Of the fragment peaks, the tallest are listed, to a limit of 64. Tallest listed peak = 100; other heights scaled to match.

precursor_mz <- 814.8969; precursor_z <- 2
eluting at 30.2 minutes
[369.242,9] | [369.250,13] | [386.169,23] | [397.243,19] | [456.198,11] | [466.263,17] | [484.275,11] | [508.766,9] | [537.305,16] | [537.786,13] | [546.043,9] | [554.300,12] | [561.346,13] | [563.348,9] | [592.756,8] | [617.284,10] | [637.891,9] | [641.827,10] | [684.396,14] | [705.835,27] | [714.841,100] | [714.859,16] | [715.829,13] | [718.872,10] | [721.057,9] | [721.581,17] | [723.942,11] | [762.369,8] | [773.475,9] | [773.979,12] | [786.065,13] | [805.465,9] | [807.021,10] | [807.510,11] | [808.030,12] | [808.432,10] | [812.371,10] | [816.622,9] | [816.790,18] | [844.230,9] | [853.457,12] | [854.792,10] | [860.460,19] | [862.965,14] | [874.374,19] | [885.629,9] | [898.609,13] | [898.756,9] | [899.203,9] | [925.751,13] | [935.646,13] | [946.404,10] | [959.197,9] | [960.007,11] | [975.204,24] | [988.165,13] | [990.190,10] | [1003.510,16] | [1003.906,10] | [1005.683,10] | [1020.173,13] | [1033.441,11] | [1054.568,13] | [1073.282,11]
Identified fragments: 386.169 [y3 +HTE], 874.374 [y7], 714.841 [y13++], 397.243 [b4], 484.275 [b5 +S], 684.396 [b7 +LS], 705.835 [y13-H2O++], 762.369 [y14-H2O++], 466.263 [b5-H2O], 369.250 [a4]
Plausible peptides:
- SLPVSLSASQSWHTE (confidence 90%)
PTMs: none | Elemental formula: C71H109N19O25 | Calculated mass: 1627.7842 Da | Error: -3.0 ppm | Bond coverage: 6 of 14 | Source protein: Bcl-2-like protein 13 (Bcl2l13, P59017) | Organism: Mus musculus | Neutral mass: 1627.779 Da

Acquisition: The sample was obtained from Mus musculus. Sample conditions: material: kidney; extract: endogenous peptide extract. Peptides analyzed as is, no protease digest. Instrument of acquisition: timsTOF HT.